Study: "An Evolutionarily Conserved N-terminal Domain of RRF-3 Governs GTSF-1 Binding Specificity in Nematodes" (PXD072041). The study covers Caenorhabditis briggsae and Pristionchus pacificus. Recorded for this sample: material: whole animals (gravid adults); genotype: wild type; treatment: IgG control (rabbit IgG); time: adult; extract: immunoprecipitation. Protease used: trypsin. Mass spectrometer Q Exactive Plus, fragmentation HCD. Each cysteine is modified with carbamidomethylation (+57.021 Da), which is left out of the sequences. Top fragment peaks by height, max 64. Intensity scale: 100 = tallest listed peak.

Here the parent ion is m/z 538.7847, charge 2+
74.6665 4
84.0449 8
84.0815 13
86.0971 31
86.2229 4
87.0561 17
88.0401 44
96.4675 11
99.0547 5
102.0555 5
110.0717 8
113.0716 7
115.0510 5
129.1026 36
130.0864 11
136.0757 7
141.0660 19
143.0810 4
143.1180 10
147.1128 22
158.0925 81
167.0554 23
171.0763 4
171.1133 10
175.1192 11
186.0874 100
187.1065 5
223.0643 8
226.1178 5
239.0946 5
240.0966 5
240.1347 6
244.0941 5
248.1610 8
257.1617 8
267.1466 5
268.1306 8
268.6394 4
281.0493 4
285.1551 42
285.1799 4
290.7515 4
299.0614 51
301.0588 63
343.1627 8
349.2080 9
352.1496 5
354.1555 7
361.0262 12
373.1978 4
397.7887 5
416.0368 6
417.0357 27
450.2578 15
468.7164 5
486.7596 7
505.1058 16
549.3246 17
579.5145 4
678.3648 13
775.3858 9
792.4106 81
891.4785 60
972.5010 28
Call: NAVNEVTTTK
Match confidence: 99%
Molecular formula: C44H77N13O18
Monoisotopic mass: 1075.5510 Da
Backbone bonds with an ion: 8 of 9
Matched peaks:
74.6665 4 unknown
84.0449 8 imm. E-18
84.0815 13 imm. K-17
86.0971 31 unknown
86.2229 4 unknown
87.0561 17 a1
88.0401 44 unknown
96.4675 11 unknown
99.0547 5 unknown
102.0555 5 imm. E
110.0717 8 unknown
113.0716 7 unknown
115.0510 5 unknown
129.1026 36 y1-18
130.0864 11 y1-17
136.0757 7 unknown
141.0660 19 unknown
143.0810 4 unknown
143.1180 10 int(AV-28)
147.1128 22 y1
158.0925 81 a2
167.0554 23 unknown
171.0763 4 unknown
171.1133 10 int(AV)
175.1192 11 unknown
186.0874 100 b2
187.1065 5 unknown
223.0643 8 unknown
226.1178 5 unknown
239.0946 5 unknown
240.0966 5 unknown
240.1347 6 unknown
244.0941 5 int(NE)
248.1610 8 y2
257.1617 8 a3
267.1466 5 b3-18
268.1306 8 b3-17
268.6394 4 unknown
281.0493 4 unknown
285.1551 42 b3
285.1799 4 unknown
290.7515 4 unknown
299.0614 51 unknown
301.0588 63 unknown
343.1627 8 int(VNE)
349.2080 9 y3
352.1496 5 unknown
354.1555 7 unknown
361.0262 12 unknown
373.1978 4 unknown
397.7887 5 unknown
416.0368 6 unknown
417.0357 27 unknown
450.2578 15 y4
468.7164 5 unknown
486.7596 7 unknown
505.1058 16 unknown
549.3246 17 y5
579.5145 4 unknown
678.3648 13 y6
775.3858 9 y7-17
792.4106 81 y7
891.4785 60 y8
972.5010 28 unknown